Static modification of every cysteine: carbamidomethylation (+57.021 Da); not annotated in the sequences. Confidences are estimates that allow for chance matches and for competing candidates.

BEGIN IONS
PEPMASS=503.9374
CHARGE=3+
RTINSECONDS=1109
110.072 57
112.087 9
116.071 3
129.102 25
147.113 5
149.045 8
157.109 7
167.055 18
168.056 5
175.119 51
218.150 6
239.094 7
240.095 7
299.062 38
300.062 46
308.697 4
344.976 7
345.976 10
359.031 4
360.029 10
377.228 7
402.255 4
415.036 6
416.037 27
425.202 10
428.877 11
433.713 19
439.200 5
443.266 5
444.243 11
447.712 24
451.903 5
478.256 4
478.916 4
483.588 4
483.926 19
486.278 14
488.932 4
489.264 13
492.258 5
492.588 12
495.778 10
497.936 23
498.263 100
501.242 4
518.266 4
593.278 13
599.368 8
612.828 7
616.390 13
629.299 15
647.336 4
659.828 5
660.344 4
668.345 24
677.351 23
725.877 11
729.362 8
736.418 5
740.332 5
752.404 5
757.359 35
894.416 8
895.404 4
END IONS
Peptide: RENTQQHITARR 99%
Modifications: none | Theoretical neutral mass: 1508.7920 Da | Precursor error: -1.1 ppm | Bond coverage: 8 of 11 | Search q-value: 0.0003 | Source protein: Cathepsin G (CTSG, P08311) | Species: Homo sapiens | Measured neutral mass: 1508.790 Da | Order taken from the database: N3-T4, I8-T9, A10-R11
Peak annotations: imm H at 110.072, imm R-NH3 at 112.087, y1-H2O at 157.109, y1 at 175.119, y5^2 at 308.697, y6^2 at 377.228, y3 at 402.255, b7-NH3^2 at 439.200, b7^2 at 447.712, y11^3 at 451.903, y4-NH3 at 486.278, precursor-H2O^3 at 497.936, precursor-NH3^3 at 498.263, b4 at 501.242, y5-NH3 at 599.368, y10^2 at 612.828, y5 at 616.390, b5 at 629.299, b11-NH3^2 at 659.828, b11^2 at 668.345, y11^2 at 677.351, a6 at 729.362, y6-NH3 at 736.418, b6-NH3 at 740.332, b6 at 757.359, b7 at 894.416

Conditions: Source organism: Homo sapiens. Conditions of this sample: material: healthy skin; clinical group: healthy volunteer. The digesting enzyme was trypsin. Instrument and fragmentation method: Q Exactive, HCD.